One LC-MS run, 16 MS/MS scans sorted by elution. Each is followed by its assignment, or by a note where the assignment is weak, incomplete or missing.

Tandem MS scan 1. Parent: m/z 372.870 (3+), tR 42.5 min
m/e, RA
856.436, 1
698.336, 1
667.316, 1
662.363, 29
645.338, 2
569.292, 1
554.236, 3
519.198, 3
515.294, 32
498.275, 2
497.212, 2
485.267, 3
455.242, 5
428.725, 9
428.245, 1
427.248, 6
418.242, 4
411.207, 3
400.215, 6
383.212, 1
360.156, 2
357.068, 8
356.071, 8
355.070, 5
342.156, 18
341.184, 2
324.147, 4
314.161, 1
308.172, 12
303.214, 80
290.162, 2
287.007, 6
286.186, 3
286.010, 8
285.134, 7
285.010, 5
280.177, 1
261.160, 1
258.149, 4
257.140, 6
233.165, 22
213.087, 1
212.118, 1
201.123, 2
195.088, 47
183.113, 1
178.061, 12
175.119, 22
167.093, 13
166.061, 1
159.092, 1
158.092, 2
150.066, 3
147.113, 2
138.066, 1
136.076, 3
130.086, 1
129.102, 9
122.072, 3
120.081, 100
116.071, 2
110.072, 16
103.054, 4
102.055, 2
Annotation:
* 175.119 = y1
* 303.214 = y2
* 418.242 = y3
* 515.294 = y4
* 258.149 = y4^2+
* 662.363 = y5
* 400.215 = y6^2+
* 856.436 = y7
* 428.725 = y7^2+
* 485.267 = y8^2+
* 261.160 = b2
* 455.242 = b4
* 158.092 = y1-17
* 286.186 = y2-17
* 645.338 = y5-17
* 233.165 = a2
* 427.248 = a4
* 167.093 = int GH-28
* 195.088 = int GH
* 213.087 = int PD
* 257.140 = int HF-28
* 285.134 = int HF
* 308.172 = int IGH
* 341.184 = int PDK
* 342.156 = int GHF
* 360.156 = int FPD
* 497.212 = int HFPD
* 110.072 = H immonium
* 120.081 = F immonium
First choice: FIGHFPDKR - very high
Modified residues: none
Cleavages seen: 8 of 8
Specificity: one end was not made by the enzyme

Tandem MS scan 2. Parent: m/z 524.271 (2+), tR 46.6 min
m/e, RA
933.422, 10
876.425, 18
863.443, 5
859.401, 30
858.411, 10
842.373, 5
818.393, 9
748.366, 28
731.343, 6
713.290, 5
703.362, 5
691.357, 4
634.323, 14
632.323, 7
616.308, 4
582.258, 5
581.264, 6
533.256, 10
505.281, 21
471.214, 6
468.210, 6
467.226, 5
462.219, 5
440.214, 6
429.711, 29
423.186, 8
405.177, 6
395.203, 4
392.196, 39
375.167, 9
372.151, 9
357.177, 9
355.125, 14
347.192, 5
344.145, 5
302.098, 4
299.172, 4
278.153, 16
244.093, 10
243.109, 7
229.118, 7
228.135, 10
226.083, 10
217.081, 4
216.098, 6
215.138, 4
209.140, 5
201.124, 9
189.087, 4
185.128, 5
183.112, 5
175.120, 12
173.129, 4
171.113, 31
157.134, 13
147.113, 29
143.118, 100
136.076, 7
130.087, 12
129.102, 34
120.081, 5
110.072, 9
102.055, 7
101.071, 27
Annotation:
* 147.113 = y1
* 278.153 = y2
* 392.196 = y3
* 505.281 = y4
* 634.323 = y5
* 748.366 = y6
* 876.425 = y7
* 171.113 = b2
* 299.172 = b3
* 129.102 = y1-18
* 130.087 = y1-17
* 375.167 = y3-17
* 616.308 = y5-18
* 731.343 = y6-17
* 858.411 = y7-18
* 859.401 = y7-17
* 429.711 = y7-18^2+
* 395.203 = b4-18
* 143.118 = a2
* 216.098 = int NE-28
* 226.083 = int NE-18
* 228.135 = int VQ
* 243.109 = int QN
* 244.093 = int NE
* 357.177 = int NEI
* 372.151 = int QNE
* 101.071 = Q immonium
* 102.055 = E immonium
First choice: AVQNEINMK picked at isotope +1 - very high
Modified residues: none
Cleavages seen: 7 of 8

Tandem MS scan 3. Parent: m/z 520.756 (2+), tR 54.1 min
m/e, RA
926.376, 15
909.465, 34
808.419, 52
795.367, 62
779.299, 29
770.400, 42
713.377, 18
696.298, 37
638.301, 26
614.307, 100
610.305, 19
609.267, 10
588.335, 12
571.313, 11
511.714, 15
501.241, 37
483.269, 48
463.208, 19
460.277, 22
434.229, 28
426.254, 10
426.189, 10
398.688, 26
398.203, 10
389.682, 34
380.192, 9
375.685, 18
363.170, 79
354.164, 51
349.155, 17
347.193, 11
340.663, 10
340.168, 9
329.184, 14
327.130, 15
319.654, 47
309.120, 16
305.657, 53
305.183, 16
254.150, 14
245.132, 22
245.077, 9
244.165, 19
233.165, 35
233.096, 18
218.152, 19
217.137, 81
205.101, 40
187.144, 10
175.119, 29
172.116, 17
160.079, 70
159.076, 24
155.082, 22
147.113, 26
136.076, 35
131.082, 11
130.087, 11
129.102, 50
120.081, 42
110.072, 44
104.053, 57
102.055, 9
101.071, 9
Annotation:
* 175.119 = y1
* 483.269 = y5
* 614.307 = y6
* 713.377 = y7
* 770.400 = y8
* 434.229 = y9^2+
* 327.130 = b4
* 309.120 = b4-18
* 254.150 = int PGV
* 104.053 = M immonium
First choice: DGPGVMGPGPR picked at isotope +1 - very high
Modified residues: none
Cleavages seen: 6 of 10

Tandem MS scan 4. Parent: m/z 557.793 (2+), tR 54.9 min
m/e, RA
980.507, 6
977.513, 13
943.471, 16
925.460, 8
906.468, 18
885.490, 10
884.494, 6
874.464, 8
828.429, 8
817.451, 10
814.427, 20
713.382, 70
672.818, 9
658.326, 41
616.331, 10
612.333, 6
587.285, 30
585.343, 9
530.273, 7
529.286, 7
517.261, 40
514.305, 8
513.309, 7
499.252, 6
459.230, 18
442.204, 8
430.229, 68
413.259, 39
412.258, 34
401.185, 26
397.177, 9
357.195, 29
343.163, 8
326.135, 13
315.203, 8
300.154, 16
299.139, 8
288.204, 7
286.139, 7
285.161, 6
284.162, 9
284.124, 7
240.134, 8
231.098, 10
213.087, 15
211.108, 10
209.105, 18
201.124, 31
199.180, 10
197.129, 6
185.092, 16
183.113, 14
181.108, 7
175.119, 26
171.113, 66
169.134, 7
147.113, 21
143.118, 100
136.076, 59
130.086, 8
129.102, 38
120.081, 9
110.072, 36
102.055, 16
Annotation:
* 147.113 = y1
* 430.229 = y4
* 517.261 = y5
* 616.331 = y6
* 713.382 = y7
* 357.195 = y7^2+
* 814.427 = y8
* 943.471 = y9
* 171.113 = b2
* 300.154 = b3
* 129.102 = y1-18
* 130.086 = y1-17
* 499.252 = y5-18
* 925.460 = y9-18
* 143.118 = a2
* 284.124 = int PGE
* 284.162 = int PVS
* 102.055 = E immonium
First choice: GLETPVSPGEK picked at isotope +1 - very high
Modified residues: none
Cleavages seen: 7 of 10

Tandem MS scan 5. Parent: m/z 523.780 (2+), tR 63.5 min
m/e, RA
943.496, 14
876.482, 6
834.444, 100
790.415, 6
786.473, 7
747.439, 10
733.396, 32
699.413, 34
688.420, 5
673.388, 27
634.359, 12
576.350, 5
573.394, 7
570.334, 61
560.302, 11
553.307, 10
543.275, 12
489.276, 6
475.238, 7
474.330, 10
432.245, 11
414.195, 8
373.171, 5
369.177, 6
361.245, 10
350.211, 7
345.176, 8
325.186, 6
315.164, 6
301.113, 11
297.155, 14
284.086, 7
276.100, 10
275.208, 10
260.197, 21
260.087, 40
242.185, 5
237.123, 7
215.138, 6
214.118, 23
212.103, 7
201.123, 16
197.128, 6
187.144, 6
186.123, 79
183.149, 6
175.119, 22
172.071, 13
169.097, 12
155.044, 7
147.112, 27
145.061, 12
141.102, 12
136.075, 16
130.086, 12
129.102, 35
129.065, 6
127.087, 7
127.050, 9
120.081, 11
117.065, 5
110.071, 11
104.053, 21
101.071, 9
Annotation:
* 175.119 = y1
* 489.276 = y4
* 699.413 = y6
* 350.211 = y6^2+
* 145.061 = b2
* 276.100 = b3
* 127.050 = b2-18
* 117.065 = a2
* 104.053 = M immonium
First choice: SGMAPISNIR picked at isotope +1 - moderate

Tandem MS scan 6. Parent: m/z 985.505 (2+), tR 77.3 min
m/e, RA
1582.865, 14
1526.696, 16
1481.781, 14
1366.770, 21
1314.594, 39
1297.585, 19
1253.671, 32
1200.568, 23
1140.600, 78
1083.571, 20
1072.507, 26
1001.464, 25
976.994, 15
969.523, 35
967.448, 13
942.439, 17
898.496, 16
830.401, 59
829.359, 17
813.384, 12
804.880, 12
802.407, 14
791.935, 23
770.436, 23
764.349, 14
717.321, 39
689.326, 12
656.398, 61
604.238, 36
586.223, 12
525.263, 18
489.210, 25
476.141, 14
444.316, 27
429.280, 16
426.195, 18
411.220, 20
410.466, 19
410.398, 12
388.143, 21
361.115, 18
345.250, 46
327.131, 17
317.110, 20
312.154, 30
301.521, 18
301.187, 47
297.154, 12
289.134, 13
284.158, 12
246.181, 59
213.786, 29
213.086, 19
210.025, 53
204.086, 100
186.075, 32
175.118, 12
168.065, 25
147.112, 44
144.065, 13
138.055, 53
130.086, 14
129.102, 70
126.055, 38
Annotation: none made
First choice: none found

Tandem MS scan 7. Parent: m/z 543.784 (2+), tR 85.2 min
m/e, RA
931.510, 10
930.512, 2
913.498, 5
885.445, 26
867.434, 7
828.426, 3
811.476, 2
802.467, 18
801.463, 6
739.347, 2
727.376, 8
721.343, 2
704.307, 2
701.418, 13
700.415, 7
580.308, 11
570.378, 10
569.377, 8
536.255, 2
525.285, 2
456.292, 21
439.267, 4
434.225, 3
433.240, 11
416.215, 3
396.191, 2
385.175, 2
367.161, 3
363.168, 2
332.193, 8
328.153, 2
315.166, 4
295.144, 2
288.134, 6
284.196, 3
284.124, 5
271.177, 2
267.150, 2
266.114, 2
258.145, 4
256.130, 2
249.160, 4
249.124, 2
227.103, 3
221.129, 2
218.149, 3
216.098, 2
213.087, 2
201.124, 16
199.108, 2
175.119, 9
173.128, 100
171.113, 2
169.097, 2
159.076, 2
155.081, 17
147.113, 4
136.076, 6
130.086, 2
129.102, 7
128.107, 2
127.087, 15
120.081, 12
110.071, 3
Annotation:
* 147.113 = y1
* 218.149 = y2
* 332.193 = y3
* 433.240 = y4
* 580.308 = y5
* 727.376 = y6
* 828.426 = y7
* 885.445 = y8
* 201.124 = b2
* 258.145 = b3
* 129.102 = y1-18
* 130.086 = y1-17
* 315.166 = y3-17
* 416.215 = y4-17
* 867.434 = y8-18
* 434.225 = y8-18^2+
* 173.128 = a2
* 159.076 = int GT
* 171.113 = int IG
* 216.098 = int TN
* 221.129 = int TF-28
* 249.124 = int TF
* 267.150 = int FF-28
* 295.144 = int FF
* 363.168 = int FTN
* 396.191 = int TFF
* 120.081 = F immonium
First choice: SIGTFFTNAK picked at isotope +1 - very high
Modified residues: none
Cleavages seen: 8 of 9

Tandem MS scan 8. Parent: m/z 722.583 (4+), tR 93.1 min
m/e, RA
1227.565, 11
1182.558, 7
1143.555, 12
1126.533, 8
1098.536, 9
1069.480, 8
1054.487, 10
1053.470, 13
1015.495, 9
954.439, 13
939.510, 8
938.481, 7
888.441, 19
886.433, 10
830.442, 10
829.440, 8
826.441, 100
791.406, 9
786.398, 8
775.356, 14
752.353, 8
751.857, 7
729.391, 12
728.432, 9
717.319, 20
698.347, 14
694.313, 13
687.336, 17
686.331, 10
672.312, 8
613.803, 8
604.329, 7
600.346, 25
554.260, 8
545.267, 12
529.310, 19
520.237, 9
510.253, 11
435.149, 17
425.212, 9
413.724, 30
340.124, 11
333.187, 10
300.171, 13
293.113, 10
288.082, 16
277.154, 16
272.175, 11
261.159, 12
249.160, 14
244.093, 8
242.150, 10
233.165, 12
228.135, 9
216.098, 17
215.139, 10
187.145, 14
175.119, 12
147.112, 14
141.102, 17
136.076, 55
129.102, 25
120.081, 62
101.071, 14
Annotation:
* 147.112 = y1
* 529.310 = y4
* 600.346 = y5
* 729.391 = y6
* 826.441 = y7
* 413.724 = y7^2+
* 613.803 = y11^2+
* 687.336 = y12^2+
* 751.857 = y13^2+
* 244.093 = b2
* 129.102 = y1-18
* 340.124 = b3-18
* 554.260 = b5-18
* 216.098 = a2
* 187.145 = int IT-28
* 215.139 = int IT
* 228.135 = int NI
* 288.082 = int DDG
* 293.113 = int YE
* 435.149 = int FGDD
* 120.081 = F immonium
* 136.076 = Y immonium
* 752.353 = y13^2+ isotope
First choice: ENNITKDDGSFYEFGDDIPEAPERK picked at isotope +1 - high
Modified residues: none
Cleavages seen: 9 of 24

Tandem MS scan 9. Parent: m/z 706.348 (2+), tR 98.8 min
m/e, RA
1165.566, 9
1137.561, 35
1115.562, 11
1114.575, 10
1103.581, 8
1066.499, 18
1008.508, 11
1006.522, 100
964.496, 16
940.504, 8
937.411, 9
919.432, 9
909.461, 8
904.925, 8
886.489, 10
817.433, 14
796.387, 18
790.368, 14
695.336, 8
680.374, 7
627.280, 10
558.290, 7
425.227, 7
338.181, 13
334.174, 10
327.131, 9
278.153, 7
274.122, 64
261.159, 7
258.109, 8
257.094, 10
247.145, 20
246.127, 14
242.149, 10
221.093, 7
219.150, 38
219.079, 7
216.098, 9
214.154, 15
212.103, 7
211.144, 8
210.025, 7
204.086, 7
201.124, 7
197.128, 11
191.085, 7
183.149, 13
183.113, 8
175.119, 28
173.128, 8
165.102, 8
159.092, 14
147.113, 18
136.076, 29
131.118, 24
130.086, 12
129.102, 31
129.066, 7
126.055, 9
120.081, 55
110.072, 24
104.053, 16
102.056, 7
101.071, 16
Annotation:
* 175.119 = y1
* 338.181 = y2
* 695.336 = y5
* 796.387 = y6
* 909.461 = y7
* 1006.522 = y8
* 1137.561 = y9
* 274.122 = b2
* 246.127 = a2
* 102.056 = E immonium
* 104.053 = M immonium
* 136.076 = Y immonium
First choice: IC[+57.0215]MPLTVEEYR picked at isotope +1 - high
Modified residues: carbamidomethylation on C2
Cleavages seen: 7 of 10

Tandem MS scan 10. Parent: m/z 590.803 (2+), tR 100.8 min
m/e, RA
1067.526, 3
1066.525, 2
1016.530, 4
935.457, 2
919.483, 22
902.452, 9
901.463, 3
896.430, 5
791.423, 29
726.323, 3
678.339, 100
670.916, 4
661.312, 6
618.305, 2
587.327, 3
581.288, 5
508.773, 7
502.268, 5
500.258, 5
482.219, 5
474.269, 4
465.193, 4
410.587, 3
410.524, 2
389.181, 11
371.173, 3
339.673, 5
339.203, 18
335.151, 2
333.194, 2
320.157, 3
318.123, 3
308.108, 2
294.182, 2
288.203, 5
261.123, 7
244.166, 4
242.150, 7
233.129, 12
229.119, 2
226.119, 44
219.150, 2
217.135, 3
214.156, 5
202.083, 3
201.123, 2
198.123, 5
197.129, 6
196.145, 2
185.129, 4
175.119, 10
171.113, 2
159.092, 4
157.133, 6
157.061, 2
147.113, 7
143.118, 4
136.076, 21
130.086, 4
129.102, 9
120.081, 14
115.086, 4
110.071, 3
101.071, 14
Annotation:
* 175.119 = y1
* 335.151 = y2
* 482.219 = y3
* 581.288 = y4
* 678.339 = y5
* 339.673 = y5^2+
* 791.423 = y6
* 919.483 = y7
* 1016.530 = y8
* 508.773 = y8^2+
* 261.123 = b2
* 389.181 = b3
* 502.268 = b4
* 318.123 = y2-17
* 465.193 = y3-17
* 661.312 = y5-17
* 902.452 = y7-17
* 500.258 = y8-17^2+
* 371.173 = b3-18
* 233.129 = a2
* 474.269 = a4
* 197.129 = int PV
* 198.123 = int PQ-28
* 214.156 = int QL-28
* 226.119 = int PQ
* 242.150 = int QL
* 308.108 = int FC[+57.0215]
* 339.203 = int PQL
* 101.071 = Q immonium
* 120.081 = F immonium
* 136.076 = Y immonium
First choice: YPQLPVFC[+57.0215]R picked at isotope +1 - very high
Modified residues: carbamidomethylation on C8
Cleavages seen: 8 of 8

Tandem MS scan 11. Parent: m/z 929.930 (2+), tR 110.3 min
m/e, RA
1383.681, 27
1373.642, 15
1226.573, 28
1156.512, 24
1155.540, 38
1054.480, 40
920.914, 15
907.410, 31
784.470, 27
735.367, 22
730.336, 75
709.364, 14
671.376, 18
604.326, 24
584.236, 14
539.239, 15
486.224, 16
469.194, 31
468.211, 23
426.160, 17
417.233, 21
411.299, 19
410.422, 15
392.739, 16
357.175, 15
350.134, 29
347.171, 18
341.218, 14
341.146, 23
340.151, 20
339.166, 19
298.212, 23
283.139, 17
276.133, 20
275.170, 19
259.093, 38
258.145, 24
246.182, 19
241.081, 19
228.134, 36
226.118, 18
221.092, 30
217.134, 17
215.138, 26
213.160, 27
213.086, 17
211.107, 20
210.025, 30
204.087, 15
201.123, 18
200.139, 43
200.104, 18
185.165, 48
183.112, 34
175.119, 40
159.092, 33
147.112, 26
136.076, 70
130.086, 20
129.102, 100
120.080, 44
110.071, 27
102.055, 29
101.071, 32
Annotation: none made
First choice: no reliable match

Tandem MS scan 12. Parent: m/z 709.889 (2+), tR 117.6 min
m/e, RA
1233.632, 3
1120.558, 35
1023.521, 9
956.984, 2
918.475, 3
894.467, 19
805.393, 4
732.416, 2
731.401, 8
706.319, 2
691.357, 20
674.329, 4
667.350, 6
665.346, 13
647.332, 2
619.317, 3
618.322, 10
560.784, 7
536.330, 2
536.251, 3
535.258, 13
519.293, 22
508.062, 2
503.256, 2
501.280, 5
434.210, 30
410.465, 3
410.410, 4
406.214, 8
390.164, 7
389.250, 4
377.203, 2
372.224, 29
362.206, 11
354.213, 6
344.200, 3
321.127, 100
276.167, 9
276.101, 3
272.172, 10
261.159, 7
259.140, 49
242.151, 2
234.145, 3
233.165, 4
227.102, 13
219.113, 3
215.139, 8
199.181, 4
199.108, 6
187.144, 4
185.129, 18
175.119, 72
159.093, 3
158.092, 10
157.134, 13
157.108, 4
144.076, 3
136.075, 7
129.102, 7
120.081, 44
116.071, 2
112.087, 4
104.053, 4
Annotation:
* 175.119 = y1
* 618.322 = y5
* 731.401 = y6
* 894.467 = y7
* 1023.521 = y8
* 1120.558 = y9
* 560.784 = y9^2+
* 1233.632 = y10
* 185.129 = b2
* 157.108 = y1-18
* 158.092 = y1-17
* 503.256 = y8-18^2+
* 665.346 = y11-17^2+
* 157.134 = a2
* 390.164 = int PEY
* 112.087 = R-17 immonium
* 136.075 = Y immonium
First choice: AIIPEYLSELNR picked at isotope +1 - very high
Modified residues: none
Cleavages seen: 7 of 11

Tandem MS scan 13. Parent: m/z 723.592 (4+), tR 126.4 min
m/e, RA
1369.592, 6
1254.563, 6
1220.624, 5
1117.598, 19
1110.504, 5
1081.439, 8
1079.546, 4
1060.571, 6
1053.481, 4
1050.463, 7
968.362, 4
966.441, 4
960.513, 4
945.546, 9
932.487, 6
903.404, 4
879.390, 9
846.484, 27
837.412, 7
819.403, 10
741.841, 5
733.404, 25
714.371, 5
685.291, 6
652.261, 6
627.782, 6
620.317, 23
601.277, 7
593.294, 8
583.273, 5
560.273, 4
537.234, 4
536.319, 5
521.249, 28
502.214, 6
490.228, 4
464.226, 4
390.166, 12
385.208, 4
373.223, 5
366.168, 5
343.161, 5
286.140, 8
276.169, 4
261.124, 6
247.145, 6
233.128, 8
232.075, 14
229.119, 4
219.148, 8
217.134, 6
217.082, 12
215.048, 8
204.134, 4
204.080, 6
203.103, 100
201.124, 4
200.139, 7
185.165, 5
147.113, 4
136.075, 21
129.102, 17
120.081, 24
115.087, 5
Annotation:
* 147.113 = y1
* 536.319 = y4
* 837.412 = y7
* 966.441 = y8
* 1053.481 = y9
* 1110.504 = y10
* 1254.563 = y12
* 627.782 = y12^2+
* 1369.592 = y13
* 685.291 = y13^2+
* 741.841 = y14^2+
* 232.075 = b2
* 129.102 = y1-18
* 819.403 = y7-18
* 204.080 = a2
* 120.081 = F immonium
First choice: AC[+57.0215]PFKPTDMIFVLDGSGSEGEDNFKK picked at isotope +2 - high
Modified residues: carbamidomethylation on C2
Cleavages seen: 10 of 25

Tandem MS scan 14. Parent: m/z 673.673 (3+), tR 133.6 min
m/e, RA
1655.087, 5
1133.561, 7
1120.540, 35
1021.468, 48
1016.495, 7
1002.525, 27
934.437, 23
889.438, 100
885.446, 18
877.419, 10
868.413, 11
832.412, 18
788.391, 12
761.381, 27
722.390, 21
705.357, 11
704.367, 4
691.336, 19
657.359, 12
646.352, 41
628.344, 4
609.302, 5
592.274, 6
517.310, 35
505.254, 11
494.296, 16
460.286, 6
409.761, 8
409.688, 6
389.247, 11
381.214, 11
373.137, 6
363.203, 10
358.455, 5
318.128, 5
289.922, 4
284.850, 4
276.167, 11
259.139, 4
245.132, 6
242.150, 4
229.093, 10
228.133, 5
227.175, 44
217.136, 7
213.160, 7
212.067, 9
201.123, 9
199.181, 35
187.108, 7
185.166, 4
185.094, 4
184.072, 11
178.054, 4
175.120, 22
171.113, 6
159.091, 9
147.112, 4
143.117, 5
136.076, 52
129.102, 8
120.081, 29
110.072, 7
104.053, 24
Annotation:
* 175.120 = y1
* 276.167 = y2
* 389.247 = y3
* 460.286 = y4
* 517.310 = y5
* 646.352 = y6
* 761.381 = y7
* 832.412 = y8
* 889.438 = y9
* 1002.525 = y10
* 1133.561 = y11
* 705.357 = y13^2+
* 229.093 = b2
* 609.302 = b6
* 722.390 = b7
* 885.446 = b8
* 1016.495 = b9
* 259.139 = y2-17
* 628.344 = y6-18
* 212.067 = b2-17
* 592.274 = b6-17
* 704.367 = b7-18
* 868.413 = b8-17
* 143.117 = int LG-28
* 171.113 = int LG
* 185.094 = int PS
* 185.166 = int VL-28
* 187.108 = int SV
* 213.160 = int VL
* 217.136 = int ML-28
* 242.150 = int LGA
* 245.132 = int ML
* 373.137 = int GADE
* 381.214 = int PPSV
* 494.296 = int PPSVL
* 657.359 = int PPSVLY
* 104.053 = M immonium
* 136.076 = Y immonium
First choice: NNPPSVLYMLGADEGALTR picked at isotope +1 - very high
Modified residues: none
Cleavages seen: 14 of 18

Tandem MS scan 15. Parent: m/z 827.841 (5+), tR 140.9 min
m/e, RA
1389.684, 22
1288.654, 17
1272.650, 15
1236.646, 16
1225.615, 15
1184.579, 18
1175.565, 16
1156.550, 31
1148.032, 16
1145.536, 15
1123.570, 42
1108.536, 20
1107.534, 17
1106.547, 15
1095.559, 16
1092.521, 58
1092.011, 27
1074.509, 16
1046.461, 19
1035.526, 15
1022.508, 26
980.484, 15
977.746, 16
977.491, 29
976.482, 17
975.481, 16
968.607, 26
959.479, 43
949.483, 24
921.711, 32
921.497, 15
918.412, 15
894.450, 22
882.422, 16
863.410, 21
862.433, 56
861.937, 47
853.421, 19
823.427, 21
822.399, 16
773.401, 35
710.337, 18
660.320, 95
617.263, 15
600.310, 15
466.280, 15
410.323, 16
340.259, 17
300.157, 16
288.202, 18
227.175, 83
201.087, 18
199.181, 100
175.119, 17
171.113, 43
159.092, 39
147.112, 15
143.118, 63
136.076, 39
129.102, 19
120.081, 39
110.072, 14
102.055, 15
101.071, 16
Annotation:
* 147.112 = y1
* 466.280 = y3
* 710.337 = y5
* 823.427 = y6
* 1022.508 = y8
* 1123.570 = y9
* 1236.646 = y10
* 861.937 = y14^2+
* 1107.534 = y18^2+
* 1184.579 = y20^2+
* 227.175 = b2
* 340.259 = b3
* 129.102 = y1-18
* 1106.547 = y9-17
* 853.421 = y14-17^2+
* 975.481 = y16-18^2+
* 1175.565 = y20-18^2+
* 199.181 = a2
* 101.071 = Q immonium
* 102.055 = E immonium
* 110.072 = H immonium
* 120.081 = F immonium
* 136.076 = Y immonium
* 862.433 = y14^2+ isotope
First choice: LLLIAGEPLREPVVQHGPFVMNTEQQITQAIEDYRK picked at isotope +2 - low; LLLIAGEPLREPVVQ[+0.9840]HGPFVMNTEQQITQAIEDYRK picked at isotope +1 - very low; LLLIAGEPLREPVVQHGPFVMN[+0.9840]TEQQITQAIEDYRK picked at isotope +1 - very low

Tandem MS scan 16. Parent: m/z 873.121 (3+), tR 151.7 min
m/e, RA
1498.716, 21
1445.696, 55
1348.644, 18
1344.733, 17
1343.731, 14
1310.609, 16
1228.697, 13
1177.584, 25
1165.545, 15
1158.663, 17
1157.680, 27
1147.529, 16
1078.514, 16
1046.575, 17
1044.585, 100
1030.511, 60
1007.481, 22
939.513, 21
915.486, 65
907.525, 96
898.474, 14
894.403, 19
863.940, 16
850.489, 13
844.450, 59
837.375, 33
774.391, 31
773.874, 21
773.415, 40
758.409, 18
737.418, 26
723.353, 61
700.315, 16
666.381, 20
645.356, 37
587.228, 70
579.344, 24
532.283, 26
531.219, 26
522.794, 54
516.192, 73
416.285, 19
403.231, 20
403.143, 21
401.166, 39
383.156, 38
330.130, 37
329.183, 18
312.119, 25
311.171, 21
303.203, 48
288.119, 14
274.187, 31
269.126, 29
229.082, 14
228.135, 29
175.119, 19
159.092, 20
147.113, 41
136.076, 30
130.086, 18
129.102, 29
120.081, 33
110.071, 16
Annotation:
* 175.119 = y1
* 274.187 = y2
* 403.231 = y3
* 645.356 = y5
* 773.415 = y6
* 844.450 = y7
* 915.486 = y8
* 1030.511 = y9
* 1177.584 = y10
* 1348.644 = y12
* 1445.696 = y13
* 723.353 = y13^2+
* 773.874 = y14^2+
* 228.135 = b2
* 329.183 = b3
* 898.474 = y8-17
* 311.171 = b3-18
* 939.513 = b9-18
* 269.126 = int PGN
* 531.219 = int PGNFD
* 120.081 = F immonium
First choice: INTVLDSLTITPGNFDAAQIEEVR picked at isotope +1 - very high
Modified residues: none
Cleavages seen: 14 of 23

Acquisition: In terms of species, the sample is from Dreissena rostriformis bugensis. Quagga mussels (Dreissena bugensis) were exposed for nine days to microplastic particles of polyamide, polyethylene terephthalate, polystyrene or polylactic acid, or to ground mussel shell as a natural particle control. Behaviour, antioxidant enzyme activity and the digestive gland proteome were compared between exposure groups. Experimental condition: material: digestive gland. Proteins were proteolysed with trypsin. The mass spectrometer used for acquisition was Q Exactive HF-X.